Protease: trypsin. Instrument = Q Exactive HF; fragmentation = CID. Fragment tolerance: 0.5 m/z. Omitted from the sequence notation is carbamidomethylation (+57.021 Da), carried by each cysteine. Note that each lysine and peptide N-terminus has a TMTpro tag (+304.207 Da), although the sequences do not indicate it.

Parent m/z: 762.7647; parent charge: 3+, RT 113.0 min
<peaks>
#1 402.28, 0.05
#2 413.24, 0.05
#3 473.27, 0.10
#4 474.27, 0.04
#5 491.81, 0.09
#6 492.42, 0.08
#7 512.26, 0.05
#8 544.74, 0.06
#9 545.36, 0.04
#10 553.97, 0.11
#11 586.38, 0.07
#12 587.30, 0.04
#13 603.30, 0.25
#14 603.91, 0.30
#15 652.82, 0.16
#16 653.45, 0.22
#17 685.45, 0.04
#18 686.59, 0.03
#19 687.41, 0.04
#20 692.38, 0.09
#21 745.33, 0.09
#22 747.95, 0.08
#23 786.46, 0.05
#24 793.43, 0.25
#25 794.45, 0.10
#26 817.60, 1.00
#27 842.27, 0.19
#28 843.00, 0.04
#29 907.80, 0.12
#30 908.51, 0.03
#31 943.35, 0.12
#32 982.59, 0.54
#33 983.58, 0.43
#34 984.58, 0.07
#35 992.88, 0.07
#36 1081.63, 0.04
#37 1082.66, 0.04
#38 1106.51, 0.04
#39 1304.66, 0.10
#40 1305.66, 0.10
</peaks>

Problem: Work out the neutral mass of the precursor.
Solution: With 1.00728 as the proton mass, (m/z − 1.00728) × 3 = 2285.272 Da.

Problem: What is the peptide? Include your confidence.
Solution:
- QCVTPSEVVPVTVLAVQR | 99%

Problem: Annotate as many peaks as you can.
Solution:
| m/z | ion |
|---|---|
| 402.28 | y3 +VQR |
| 473.27 | y4 +A |
| 586.38 | y5 +L |
| 685.45 | y6 +V |
| 786.46 | y7 +T |
| 982.59 | y9 +PV |
| 491.81 | y9++ |
| 1081.63 | y10 +V |
| 692.38 | b3 +QCV |
| 793.43 | b4 +T |
| 1106.51 | b7 +PSE |
| 553.97 | b7++ |
| 603.30 | b8++ +V |
| 1304.66 | b9 +V |
| 652.82 | b9++ |
| 907.80 | b14++ |
| 943.35 | b15++ +A |
| 474.27 | y4 isotope |
| 794.45 | b4 isotope |
| 983.58 | y9 isotope |
| 1305.66 | b9 isotope |

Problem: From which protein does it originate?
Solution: RPA-related protein RADX (RADX, Q6NSI4), residues 59 to 76.